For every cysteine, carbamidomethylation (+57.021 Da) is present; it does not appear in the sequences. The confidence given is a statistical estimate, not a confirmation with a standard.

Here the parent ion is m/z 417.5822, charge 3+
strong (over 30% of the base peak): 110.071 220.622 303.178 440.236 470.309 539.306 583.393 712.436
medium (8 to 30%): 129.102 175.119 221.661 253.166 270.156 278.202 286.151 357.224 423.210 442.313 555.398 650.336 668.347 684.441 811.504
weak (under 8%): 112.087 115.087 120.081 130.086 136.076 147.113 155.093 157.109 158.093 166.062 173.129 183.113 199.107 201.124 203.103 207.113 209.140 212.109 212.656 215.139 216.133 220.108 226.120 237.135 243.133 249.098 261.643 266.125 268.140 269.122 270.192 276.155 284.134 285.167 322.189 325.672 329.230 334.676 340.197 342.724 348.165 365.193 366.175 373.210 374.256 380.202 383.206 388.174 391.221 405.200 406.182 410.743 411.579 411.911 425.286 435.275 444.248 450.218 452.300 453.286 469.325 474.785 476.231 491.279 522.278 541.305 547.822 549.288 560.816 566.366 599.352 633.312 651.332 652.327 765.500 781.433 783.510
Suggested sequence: LRSILEVHQR (confident)
PTMs: none
Error: -0.6 ppm
Observed mass: 1249.725 Da
Fragment ions: {"imm H": 110.07, "imm R-NH3": 112.09, "y1-H2O": 157.11, "y1-NH3": 158.09, "internal SI-CO": 173.13, "y1": 175.12, "internal SI-H2O": 183.11, "internal SI": 201.12, "internal VH-CO": 209.14, "y3-NH3^2": 212.11, "internal LE-CO": 215.14, "y3^2": 220.62, "internal VH": 237.14, "internal LE": 243.13, "b2-NH3": 253.17, "y4-NH3^2": 261.64, "internal HQ": 266.13, "y4^2": 270.16, "b2": 270.19, "y2-H2O": 285.17, "y2-NH3": 286.15, "y2": 303.18, "y5-H2O^2": 325.67, "a3": 329.23, "y5^2": 334.68, "b3-NH3": 340.20, "internal EVH-H2O": 348.17, "b3": 357.22, "internal VHQ": 365.19, "internal EVH": 366.18, "y6^2": 391.22, "prec-H2O^3": 411.58, "prec-NH3^3": 411.91, "y3-NH3": 423.21, "y3": 440.24, "a4": 442.31, "b4-H2O": 452.30, "b4-NH3": 453.29, "b4": 470.31, "b8^2": 474.79, "y8^2": 491.28, "y4-NH3": 522.28, "y4": 539.31, "a5": 555.40, "y9-NH3^2": 560.82, "b5-NH3": 566.37, "b5": 583.39, "y5-H2O": 650.34, "y5": 668.35, "a6": 684.44, "b6": 712.44, "y6": 781.43, "a7": 783.51, "b7": 811.50}

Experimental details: The sample: run type: standard. Fragmentation type: HCD. No biological sample was used; the peptides were synthesised.